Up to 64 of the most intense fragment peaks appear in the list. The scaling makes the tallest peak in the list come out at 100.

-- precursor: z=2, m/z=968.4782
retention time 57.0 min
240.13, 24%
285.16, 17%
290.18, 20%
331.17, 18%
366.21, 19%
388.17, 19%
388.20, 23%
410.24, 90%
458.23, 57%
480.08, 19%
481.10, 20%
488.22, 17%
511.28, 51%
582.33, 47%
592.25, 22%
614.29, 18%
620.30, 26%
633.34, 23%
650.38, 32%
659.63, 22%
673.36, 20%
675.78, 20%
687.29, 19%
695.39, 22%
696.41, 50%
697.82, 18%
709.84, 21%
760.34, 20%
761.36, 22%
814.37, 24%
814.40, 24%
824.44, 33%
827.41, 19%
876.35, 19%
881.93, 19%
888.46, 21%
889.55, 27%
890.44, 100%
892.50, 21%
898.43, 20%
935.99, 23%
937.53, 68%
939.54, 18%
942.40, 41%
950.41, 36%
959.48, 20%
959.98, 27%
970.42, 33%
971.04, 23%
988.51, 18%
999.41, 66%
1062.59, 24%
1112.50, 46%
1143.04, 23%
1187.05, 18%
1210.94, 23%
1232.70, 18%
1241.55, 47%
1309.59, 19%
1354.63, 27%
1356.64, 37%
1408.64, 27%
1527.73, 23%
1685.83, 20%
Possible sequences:
#1 (+57.02)-VPGVTAIELGEETC(+57.02)TFR, 90%
Modifications: carbamidomethylation on the N-terminus and carbamidomethylation on C14
Formula: C83H134N22O29S
Mass error: +0.6 ppm
Share of listed intensity explained: 38%
Bonds covered: 8 of 16
Organism: Homo sapiens
Observed mass: 1934.942 Da
Order not fixed by the main ion series: P2-V4, E11-R17
Fragment annotation:
mz,ion
942.40,y7
999.41,y8
1112.50,y9
1241.55,y10
1354.63,y11
890.44,y16 2+
410.24,b4
511.28,b5
582.33,b6
824.44,b8
937.53,b9
1408.64,y12-NH3
881.93,y16-NH3 2+
959.48,parent-H2O 2+
959.98,parent-NH3 2+

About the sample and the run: The origin of the sample is Homo sapiens. The protease here was trypsin.